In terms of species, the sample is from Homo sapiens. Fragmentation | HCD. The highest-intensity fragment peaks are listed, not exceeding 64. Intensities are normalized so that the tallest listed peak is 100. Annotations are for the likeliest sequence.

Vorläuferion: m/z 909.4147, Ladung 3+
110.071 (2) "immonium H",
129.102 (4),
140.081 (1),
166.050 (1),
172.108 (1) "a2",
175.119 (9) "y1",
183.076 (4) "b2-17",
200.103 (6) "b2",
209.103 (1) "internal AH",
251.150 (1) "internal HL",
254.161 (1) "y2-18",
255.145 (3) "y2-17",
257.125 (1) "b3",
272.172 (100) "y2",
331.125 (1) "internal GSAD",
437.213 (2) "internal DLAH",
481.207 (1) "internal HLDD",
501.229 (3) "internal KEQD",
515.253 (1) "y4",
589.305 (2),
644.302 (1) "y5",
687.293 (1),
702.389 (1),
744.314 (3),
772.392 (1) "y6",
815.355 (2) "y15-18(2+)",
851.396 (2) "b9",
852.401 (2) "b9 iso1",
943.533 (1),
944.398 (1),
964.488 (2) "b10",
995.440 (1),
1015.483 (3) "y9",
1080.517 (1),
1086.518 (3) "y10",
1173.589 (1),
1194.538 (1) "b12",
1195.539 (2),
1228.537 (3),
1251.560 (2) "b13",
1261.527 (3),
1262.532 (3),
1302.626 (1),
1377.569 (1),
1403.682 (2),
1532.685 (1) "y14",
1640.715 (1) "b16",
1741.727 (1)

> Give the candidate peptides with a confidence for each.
{"AQGSADLAHLDDGPYEAGGEKEQDPR": "near certain"}

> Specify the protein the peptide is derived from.
Integrin alpha-7 (ITGA7, Q13683), residues 232 to 257.